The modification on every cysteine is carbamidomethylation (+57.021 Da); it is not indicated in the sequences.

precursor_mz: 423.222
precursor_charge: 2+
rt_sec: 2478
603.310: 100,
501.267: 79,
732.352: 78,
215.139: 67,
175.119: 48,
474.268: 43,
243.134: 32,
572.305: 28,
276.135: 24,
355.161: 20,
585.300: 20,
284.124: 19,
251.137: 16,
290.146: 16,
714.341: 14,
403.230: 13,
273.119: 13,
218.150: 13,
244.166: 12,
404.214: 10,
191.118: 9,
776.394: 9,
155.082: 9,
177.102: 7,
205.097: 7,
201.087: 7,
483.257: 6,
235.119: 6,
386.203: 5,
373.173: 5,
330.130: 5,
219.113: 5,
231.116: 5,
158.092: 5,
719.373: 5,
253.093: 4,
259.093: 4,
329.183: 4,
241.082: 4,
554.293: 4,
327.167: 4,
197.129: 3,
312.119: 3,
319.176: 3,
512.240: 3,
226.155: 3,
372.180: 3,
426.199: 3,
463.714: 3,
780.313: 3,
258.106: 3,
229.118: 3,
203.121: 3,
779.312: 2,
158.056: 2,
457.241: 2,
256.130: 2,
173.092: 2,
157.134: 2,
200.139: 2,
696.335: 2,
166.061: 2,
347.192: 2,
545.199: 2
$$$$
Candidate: IEEAIDR, 99%
Molecular formula: C35H60N10O14 | Calculated mass: 844.4290 Da | Cleavages seen: 6 of 6 | Protein match: cysteine-S-conjugate beta-lyase (SPO3220, Q5LNI4) | Protein positions: 375-381 | Organism: Ruegeria pomeroyi | Neutral mass: 844.429 Da
Peaks accounted for: 158.092 (y1-NH3), 173.092 (int(EA-CO)), 175.119 (y1), 201.087 (int(EA)), 215.139 (a2), 229.118 (int(ID)), 241.082 (int(EE-H2O)), 243.134 (b2), 259.093 (int(EE)), 273.119 (y2-NH3), 290.146 (y2), 312.119 (int(EEA-H2O)), 330.130 (int(EEA)), 372.180 (b3), 386.203 (y3-NH3), 403.230 (y3), 457.241 (y4-NH3), 474.268 (y4), 585.300 (y5-H2O), 603.310 (y5), 714.341 (y6-H2O), 732.352 (y6)
Probably mixed in: AGFAPGEAK (2+, m/z 424.22): 218.150 (y2), 276.135 (b3), 347.192 (y3), 404.214 (y4), 501.267 (y5), 572.305 (y6), 719.373 (y7), 776.394 (y8)

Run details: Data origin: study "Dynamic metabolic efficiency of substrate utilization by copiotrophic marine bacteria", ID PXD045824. The study covers Alteromonas macleodii and Ruegeria pomeroyi DSS-3. Enzyme: trypsin. What were the spectra measured on? Orbitrap Fusion.